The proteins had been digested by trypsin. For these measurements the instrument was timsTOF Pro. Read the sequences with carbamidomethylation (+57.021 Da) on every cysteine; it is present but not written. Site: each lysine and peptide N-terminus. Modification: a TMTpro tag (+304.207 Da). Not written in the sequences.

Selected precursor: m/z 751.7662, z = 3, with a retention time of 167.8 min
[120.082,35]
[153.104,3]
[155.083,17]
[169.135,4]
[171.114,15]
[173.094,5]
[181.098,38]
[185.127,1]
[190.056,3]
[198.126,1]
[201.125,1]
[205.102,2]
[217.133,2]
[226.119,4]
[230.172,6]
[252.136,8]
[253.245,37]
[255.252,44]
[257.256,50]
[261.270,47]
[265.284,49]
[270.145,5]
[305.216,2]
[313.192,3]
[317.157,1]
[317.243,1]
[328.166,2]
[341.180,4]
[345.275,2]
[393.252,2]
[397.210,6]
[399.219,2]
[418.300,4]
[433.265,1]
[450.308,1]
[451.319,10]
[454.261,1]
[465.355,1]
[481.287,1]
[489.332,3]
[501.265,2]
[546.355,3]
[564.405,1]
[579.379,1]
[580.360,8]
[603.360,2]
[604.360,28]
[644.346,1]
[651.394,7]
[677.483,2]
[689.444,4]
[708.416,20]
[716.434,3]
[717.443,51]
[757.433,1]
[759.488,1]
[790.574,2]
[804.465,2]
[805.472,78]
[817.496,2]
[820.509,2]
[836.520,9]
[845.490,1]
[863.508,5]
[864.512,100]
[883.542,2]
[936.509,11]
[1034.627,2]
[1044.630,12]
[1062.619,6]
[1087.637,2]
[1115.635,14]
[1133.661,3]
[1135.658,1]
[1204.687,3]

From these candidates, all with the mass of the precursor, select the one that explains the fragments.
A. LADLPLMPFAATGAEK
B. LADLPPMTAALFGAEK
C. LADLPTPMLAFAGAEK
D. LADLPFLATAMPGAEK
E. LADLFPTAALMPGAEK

Best fit: E

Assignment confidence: almost certain, 99%
Ion assignments: 120.08 imm(F); 185.13 int. AL; 226.12 int. PGA; 270.15 int. PTA; 305.22 tag ion; 341.18 int. PTAA; 418.30 b1; 451.32 y1; 454.26 int. PTAAL; 489.33 b2; 580.36 y2; 604.36 b3; 651.39 y3; 689.44 a4; 708.42 y4; 717.44 b4; 805.47 y5; 836.52 a5; 864.51 b5; 936.51 y6; 1062.62 b7; 1115.64 b8-18; 1133.66 b8; 1204.69 b9